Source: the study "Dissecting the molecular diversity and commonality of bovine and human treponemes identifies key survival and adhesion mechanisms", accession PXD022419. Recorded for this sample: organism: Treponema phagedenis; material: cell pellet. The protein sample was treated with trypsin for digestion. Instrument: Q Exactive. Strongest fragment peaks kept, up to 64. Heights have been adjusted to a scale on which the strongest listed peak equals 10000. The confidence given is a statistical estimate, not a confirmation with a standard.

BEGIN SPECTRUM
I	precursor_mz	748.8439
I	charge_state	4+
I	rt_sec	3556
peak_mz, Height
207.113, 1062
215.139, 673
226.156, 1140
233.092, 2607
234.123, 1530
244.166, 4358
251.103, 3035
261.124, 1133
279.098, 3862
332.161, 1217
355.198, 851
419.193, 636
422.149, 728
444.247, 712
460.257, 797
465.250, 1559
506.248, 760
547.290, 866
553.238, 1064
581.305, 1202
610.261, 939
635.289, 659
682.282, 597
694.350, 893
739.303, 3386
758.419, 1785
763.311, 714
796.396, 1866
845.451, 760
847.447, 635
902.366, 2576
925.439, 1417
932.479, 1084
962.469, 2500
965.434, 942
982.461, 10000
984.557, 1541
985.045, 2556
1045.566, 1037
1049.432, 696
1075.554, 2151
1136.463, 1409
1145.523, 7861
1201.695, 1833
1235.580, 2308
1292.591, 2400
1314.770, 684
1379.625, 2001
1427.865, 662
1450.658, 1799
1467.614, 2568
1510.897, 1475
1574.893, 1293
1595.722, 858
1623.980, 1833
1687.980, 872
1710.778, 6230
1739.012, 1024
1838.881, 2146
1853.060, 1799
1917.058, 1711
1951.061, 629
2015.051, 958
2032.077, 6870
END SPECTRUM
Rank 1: YDINDSM[Oxidation]WLKPYASFYGETNHAEPK
ID confidence: 0.99
Other contenders: none in contention
Mods: oxidation on M7; Calculated monoisotopic mass: 2991.3385 Da; Matched intensity: 48%; Cleavages seen: 13 of 24; Observed mass: 2991.346 Da; Residues the ladder does not order: Y1-D2, I3-L9, A13-S14, T19-N20, A22-E23, P24-K25
Interpreted peaks: 244.166: y_2+, 444.247: y_4+, 581.305: y_5+, 796.396: y_7+, 925.439: y_8+, 982.461: y_9+, 1145.523: y_10+, 1292.591: y_11+, 1450.658: y_13+, 1710.778: y_15+, 1838.881: y_16+, 279.098: b_2+, 1379.625: b_11+, 226.156: y_2-H2O+, 355.198: y_3-H2O+, 965.434: y_9-NH3+, 1136.463: b_9-H2O+, 1595.722: b_13-H2O+, 251.103: a_2+, 261.124: internal-PY, 332.161: internal-PYA, 419.193: internal-PYAS, 460.257: internal-KPYA